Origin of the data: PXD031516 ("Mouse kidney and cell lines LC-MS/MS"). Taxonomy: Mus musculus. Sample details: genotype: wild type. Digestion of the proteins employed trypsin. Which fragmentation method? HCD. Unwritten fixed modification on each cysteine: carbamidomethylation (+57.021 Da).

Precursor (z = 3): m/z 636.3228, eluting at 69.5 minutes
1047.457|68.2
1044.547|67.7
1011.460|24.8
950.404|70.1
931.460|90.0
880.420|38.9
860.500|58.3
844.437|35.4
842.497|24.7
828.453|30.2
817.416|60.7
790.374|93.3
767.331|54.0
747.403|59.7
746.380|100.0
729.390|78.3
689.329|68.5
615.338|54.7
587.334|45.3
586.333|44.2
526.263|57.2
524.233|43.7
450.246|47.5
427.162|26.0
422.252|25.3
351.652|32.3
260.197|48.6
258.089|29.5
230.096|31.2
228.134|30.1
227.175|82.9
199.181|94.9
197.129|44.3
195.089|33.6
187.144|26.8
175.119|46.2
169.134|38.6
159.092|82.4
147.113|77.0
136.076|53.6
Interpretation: GVVGHPVTLPCTYSTYR [confident, 99%]
Mods: only the fixed ones | Molecular formula: C85H131N23O25S | Calculated monoisotopic mass: 1905.9407 Da | Precursor mass error: +3.1 ppm | Intensity explained: 30% | Backbone bonds with an ion: 7 of 16 | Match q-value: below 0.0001 | Neutral mass: 1905.947 Da
Explained peaks: 790.374 -> y6, 950.404 -> y7, 689.329 -> y5, 1047.457 -> y8, 860.500 -> b9, 526.263 -> y4, 136.076 -> Y immonium, 450.246 -> b5, 175.119 -> y1, 524.233 -> y8^2, 422.252 -> a5
Likely also present: ILLNAGAEINSR [z=2] - 227.175 -> b2, 746.380 -> y7, 817.416 -> y8, 931.460 -> y9, 1044.547 -> y10